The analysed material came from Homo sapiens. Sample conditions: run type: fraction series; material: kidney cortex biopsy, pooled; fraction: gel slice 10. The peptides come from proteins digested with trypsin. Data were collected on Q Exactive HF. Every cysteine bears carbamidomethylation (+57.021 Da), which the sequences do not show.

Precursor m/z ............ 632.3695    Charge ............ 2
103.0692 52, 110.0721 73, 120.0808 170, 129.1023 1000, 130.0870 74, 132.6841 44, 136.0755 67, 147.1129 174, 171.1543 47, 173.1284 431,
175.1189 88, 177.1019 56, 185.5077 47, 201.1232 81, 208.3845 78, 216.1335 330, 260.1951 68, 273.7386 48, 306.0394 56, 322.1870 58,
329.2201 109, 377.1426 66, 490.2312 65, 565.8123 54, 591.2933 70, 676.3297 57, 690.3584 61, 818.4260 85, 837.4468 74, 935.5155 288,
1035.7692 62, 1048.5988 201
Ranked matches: {"SKISVNDFIIK": "favoured, 80%", "another sequence or form": "outside chance, 20%"}
Observed mass: 1262.724 Da
What each peak is: imm. F at 120.08 | y1-H2O at 129.10 | y1-NH3 at 130.09 | y1 at 147.11 | b2 at 216.13 | y2 at 260.20 | b3 at 329.22 | internal-NDF at 377.14 | internal-NDFI at 490.23 | y8 at 935.52 | y9 at 1048.60